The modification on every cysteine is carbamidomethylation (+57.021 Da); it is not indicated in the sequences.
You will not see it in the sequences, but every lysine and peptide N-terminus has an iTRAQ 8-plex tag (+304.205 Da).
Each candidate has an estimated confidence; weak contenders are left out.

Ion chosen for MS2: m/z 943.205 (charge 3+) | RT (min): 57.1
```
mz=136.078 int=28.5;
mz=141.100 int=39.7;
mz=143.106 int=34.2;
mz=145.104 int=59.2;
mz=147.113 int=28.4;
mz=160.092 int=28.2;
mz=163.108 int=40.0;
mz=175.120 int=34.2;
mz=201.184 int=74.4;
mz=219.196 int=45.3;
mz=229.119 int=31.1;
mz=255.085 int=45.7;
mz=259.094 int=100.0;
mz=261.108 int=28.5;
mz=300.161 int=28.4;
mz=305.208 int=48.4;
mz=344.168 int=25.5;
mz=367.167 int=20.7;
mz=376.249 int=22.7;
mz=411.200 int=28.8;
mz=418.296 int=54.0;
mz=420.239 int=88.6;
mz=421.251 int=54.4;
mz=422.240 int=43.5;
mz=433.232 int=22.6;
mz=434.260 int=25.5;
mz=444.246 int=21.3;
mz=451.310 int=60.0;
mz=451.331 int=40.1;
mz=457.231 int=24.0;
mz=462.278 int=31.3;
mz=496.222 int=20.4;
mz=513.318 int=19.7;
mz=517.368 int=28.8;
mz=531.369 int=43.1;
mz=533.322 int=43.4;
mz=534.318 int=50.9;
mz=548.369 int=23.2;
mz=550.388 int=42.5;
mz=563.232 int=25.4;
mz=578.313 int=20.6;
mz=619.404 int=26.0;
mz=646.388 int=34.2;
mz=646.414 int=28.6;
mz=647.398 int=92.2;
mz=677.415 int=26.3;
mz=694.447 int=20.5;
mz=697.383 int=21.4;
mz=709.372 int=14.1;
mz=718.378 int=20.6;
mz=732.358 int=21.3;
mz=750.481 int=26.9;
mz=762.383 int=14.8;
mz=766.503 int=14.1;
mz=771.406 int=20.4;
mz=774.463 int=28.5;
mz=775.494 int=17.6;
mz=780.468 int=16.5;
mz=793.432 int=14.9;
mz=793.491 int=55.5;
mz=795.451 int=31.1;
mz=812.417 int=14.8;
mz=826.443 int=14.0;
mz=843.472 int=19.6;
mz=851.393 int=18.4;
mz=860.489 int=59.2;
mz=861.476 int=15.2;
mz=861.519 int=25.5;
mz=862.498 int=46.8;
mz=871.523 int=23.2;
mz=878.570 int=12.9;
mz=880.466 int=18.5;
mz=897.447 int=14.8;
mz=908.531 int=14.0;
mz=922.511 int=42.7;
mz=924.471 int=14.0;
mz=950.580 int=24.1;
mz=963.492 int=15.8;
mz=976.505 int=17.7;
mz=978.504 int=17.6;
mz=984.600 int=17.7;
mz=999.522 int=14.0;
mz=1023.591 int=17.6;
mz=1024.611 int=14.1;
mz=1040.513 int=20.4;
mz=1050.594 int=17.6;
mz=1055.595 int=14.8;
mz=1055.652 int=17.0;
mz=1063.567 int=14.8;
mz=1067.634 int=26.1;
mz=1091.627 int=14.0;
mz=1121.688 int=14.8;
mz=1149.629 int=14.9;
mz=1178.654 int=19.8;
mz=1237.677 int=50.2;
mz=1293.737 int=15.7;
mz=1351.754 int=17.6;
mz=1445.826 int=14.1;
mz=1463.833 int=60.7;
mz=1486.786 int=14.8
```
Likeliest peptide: LVEFEQQLSGVSQQAESLVK (fairly high, 90%)
Modified residues: only the fixed ones
Formula: C111[13C]14H207N31[15N]2O40
Matched intensity: 14%
Bonds covered: 11 of 19
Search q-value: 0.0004
Order not fixed by the main ion series: L8-V11, S12-Q14, A15-L18
Peak annotations:
- 418.296: b1
- 451.310: y1
- 517.368: b2
- 550.388: y2
- 646.414: b3
- 793.491: b4
- 861.519: y5-H2O
- 922.511: b5
- 950.580: y6
- 1050.594: b6
- 1178.654: b7
- 1293.737: y9

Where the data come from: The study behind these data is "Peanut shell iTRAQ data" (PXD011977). Sample species: Arachis hypogaea. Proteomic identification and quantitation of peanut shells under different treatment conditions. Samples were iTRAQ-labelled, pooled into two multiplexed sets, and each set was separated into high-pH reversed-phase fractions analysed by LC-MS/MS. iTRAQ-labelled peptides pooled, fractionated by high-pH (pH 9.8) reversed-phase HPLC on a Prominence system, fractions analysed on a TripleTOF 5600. Sample details: run type: fraction series; material: shell; extract: high-pH reversed-phase peptide fraction; itraq channels: mixed treatment conditions. Enzymatic digestion was performed using trypsin. Recorded on TripleTOF 5600.